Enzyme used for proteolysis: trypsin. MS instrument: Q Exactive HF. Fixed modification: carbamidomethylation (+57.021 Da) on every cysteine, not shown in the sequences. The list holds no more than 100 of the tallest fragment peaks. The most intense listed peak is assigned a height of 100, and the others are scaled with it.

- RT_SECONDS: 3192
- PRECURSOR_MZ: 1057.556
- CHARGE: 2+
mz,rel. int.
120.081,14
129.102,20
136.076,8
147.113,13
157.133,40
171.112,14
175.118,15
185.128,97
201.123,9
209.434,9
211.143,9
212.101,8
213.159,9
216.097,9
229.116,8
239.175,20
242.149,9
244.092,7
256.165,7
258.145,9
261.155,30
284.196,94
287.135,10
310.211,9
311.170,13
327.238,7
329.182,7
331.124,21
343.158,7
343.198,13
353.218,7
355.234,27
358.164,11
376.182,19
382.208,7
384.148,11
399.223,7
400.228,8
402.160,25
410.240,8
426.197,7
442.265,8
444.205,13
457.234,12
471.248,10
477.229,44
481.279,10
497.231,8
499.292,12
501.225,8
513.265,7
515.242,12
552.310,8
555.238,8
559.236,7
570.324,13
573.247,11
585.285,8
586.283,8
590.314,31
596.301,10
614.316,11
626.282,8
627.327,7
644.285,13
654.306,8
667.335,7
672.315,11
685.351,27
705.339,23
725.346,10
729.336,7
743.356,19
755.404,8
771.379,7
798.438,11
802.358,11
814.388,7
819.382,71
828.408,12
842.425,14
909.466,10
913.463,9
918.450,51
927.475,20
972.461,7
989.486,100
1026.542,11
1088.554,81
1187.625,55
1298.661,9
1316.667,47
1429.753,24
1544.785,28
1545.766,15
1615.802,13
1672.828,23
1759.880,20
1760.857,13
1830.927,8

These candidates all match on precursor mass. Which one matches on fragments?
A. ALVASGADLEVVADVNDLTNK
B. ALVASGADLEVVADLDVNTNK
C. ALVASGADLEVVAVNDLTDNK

Candidate C: ALVASGADLEVVAVNDLTDNK. b and y ions that find a matching peak: 24 for A, 23 for B and 27 for C.

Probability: 0.99
Explained peaks:
y1	147.113
y2	261.155
y3	376.182
y4	477.229
y5	590.314
y6	705.339
y7	819.382
y8	918.450
y9	989.486
y10	1088.554
y11	1187.625
y12	1316.667
y13	1429.753
y14	1544.785
y15	1615.802
y16	1672.828
y17	1759.880
b2	185.128
b3	284.196
b4	355.234
b5	442.265
b6	499.292
b7	570.324
b8	685.351
b9	798.438
b10	927.475
b11	1026.542
y1-H2O	129.102
y7-NH3	802.358
y9-NH3	972.461
y12-H2O	1298.661
y16-NH3++	828.408
b6-H2O	481.279
b7-H2O	552.310
b8-H2O	667.335
b10-H2O	909.466
a2	157.133
a4	327.238
internal VA	171.112
internal DL-CO	201.123
internal LV	213.159
internal ASG	216.097
internal DL	229.116
internal GAD	244.092
internal VAS	258.145
internal ASGA	287.135
internal TDN	331.124
internal NDL	343.158
internal EVVA	399.223
internal NDLT	444.205